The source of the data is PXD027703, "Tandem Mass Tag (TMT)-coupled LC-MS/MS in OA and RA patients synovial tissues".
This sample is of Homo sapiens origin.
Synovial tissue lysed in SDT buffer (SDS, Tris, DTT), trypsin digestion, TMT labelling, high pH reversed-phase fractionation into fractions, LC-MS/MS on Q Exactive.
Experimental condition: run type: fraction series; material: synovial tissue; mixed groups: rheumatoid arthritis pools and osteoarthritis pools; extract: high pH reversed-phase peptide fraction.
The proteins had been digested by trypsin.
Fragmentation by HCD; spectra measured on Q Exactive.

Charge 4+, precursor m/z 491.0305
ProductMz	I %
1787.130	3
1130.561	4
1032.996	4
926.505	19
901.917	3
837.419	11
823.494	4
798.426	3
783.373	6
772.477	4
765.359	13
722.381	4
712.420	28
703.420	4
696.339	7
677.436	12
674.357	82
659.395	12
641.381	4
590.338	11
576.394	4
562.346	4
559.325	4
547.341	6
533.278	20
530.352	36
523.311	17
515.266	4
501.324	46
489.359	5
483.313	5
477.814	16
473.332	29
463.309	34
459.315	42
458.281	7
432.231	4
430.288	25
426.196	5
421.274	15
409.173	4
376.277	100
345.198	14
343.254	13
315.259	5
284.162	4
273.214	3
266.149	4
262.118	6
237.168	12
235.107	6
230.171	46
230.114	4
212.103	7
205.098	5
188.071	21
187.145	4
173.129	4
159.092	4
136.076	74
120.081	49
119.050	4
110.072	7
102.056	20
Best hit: (+229.16)-DSTYSLSSTLTLSK(+229.16) 0.90
PTMs: a TMT 6/10/11-plex tag on the N-terminus and a TMT 6/10/11-plex tag on K14
Formula: C80[13C]8H147N17[15N]2O30
Bond coverage: 9 of 13
Annotation: {"imm. Y": 136.076, "whole tag": 230.171, "b1": 345.198, "y1": 376.277, "b2": 432.231, "y2": 463.309, "b3-H2O": 515.266, "b3": 533.278, "y3": 576.394, "y4": 677.436, "b4": 696.339, "b5-H2O": 765.359, "b5": 783.373}